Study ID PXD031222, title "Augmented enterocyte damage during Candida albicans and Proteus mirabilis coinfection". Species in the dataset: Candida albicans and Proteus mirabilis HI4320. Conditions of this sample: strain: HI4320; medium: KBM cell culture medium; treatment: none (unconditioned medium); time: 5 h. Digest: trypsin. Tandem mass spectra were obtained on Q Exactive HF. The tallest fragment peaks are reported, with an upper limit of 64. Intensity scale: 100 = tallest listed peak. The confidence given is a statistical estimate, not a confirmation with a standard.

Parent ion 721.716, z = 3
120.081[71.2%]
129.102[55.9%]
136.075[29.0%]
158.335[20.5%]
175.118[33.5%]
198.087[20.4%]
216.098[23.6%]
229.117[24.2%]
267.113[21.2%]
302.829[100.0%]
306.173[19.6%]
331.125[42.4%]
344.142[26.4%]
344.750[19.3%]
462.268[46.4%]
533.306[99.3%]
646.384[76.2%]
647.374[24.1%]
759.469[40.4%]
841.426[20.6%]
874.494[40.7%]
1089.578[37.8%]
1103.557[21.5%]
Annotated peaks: 175.118: y1 | 462.268: y4 | 533.306: y5 | 646.384: y6 | 759.469: y7 | 874.494: y8 | 1089.578: y10 | 120.081: b3-H2O 2+ | 198.087: int. SQ-H2O | 216.098: int. SQ | 229.117: int. DL | 331.125: int. SQD | 344.142: int. DDL
Proposed peptides:
#1 AGKEFVDDLVSQDLIASVTR (90%)
Chemical formula: C94H155N25O33; Matched intensity: 64%; Backbone bonds with an ion: 7 of 19; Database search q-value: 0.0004; Taxon: Proteus mirabilis; Neutral mass: 2162.126 Da; Order not fixed by the main ion series: A1-V10, S11-Q12, S17-T19